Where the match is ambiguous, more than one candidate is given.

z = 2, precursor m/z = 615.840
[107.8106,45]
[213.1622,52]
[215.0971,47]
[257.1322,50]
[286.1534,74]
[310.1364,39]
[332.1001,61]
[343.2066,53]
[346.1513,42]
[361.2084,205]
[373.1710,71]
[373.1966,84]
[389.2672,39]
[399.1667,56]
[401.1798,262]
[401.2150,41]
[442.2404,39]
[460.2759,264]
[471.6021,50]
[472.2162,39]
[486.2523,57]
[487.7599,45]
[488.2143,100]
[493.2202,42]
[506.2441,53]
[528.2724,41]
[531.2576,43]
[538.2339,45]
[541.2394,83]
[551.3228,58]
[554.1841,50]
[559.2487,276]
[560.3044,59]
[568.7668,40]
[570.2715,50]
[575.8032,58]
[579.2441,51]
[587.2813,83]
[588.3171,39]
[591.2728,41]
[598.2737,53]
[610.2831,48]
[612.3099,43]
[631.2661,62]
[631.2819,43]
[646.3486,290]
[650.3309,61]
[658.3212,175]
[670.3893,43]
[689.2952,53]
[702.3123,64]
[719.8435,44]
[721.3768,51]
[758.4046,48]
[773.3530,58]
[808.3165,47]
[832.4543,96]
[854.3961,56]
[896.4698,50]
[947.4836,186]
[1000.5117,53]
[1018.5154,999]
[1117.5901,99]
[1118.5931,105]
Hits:
  IVADSVWVDVK - 95%
Modified residues: none
Molecular formula: C57H91N13O17
Calculated monoisotopic mass: 1229.6656 Da
Backbone bonds with an ion: 8 of 10
Fragment annotation:
213.1622 → b2
361.2084 → y3
373.1710 → int VADS
401.1798 → int WVD
460.2759 → y4
486.2523 → b5
488.2143 → int DSVW
646.3486 → y5
832.4543 → y7
947.4836 → y8
1000.5117 → y9-H2O
1018.5154 → y9
1117.5901 → y10
1118.5931 → y10+i

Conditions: Protease used: trypsin. Which instrument? timsTOF Pro.